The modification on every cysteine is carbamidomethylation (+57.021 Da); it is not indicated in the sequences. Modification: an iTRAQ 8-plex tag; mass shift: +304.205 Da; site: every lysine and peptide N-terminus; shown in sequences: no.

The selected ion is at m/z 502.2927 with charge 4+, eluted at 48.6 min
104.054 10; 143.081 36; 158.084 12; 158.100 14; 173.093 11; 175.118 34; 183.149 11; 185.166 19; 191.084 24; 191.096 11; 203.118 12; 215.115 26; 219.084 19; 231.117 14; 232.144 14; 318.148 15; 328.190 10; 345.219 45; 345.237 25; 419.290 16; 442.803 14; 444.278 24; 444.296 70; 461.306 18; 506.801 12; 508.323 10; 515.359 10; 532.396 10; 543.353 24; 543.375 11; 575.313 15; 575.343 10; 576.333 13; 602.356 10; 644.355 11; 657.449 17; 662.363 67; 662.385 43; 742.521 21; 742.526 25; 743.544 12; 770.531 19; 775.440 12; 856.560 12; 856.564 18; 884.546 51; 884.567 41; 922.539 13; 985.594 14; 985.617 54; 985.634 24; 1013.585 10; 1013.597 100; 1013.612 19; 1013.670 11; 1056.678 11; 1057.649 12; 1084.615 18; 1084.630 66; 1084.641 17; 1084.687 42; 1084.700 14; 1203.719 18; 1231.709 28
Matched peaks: 175.118: y1, 232.144: y2, 345.219: y3, 444.296: y4, 575.343: y5, 662.363: y6, 775.440: y7, 461.306: b1, 770.531: b4, 884.567: b5, 1013.597: b6, 1084.641: b7, 1231.709: b8, 215.115: y2-NH3, 644.355: y6-H2O, 543.353: b2-NH3, 532.396: a2, 742.526: a4, 856.564: a5, 1203.719: a8, 318.148: SMV internal, 104.054: imm M
Proposed sequence: RVPINEAFISMVIGR
Match confidence: 0.99
Runners-up: none close
Precursor mass error: -1.6 ppm | Explained intensity: 44% | Bond coverage: 12 of 14 | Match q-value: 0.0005 | Organism: Felis catus | Order taken from the database: V2-I4

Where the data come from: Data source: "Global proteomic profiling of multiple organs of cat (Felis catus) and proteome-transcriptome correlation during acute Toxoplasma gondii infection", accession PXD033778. The sample analysed here came from Felis catus. Digestion of the proteins employed trypsin. These spectra were measured on TripleTOF 5600.